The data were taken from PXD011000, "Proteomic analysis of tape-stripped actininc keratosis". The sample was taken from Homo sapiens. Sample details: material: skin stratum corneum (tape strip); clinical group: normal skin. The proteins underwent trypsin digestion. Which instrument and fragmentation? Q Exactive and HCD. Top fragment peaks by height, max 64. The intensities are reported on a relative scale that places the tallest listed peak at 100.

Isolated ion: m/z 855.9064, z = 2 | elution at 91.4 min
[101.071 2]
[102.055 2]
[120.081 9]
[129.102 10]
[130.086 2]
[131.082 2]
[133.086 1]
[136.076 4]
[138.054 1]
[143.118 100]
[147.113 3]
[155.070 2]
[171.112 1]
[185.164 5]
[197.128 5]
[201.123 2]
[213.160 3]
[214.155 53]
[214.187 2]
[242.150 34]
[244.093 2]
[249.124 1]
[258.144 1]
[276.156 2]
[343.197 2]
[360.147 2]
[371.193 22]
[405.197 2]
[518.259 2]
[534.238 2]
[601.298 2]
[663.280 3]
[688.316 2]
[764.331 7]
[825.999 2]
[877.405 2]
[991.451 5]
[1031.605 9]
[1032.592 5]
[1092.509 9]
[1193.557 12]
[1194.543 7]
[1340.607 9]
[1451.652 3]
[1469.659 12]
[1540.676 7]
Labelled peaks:
y(1)	147.11
y(2)	276.16
y(3)	405.20
y(4)	534.24
y(5)	663.28
y(6)	764.33
y(7)	877.41
y(8)	991.45
y(9)	1092.51
y(10)	1193.56
y(11)	1340.61
y(12)	1469.66
y(13)	1540.68
b(1)	171.11
b(2)	242.15
b(3)	371.19
b(4)	518.26
y(1)-H2O	129.10
y(1)-NH3	130.09
y(2)-H2O	258.14
y(12)-H2O	1451.65
b(5)-H2O	601.30
a(1)	143.12
a(2)	214.16
a(3)	343.20
int. FT	249.12
imm. E	102.06
imm. F	120.08
Proposed peptide: [Carbamidomethyl]-IAEFTTNLTEEEEK
P(correct): 80%
Precursor neutral mass: 1709.798 Da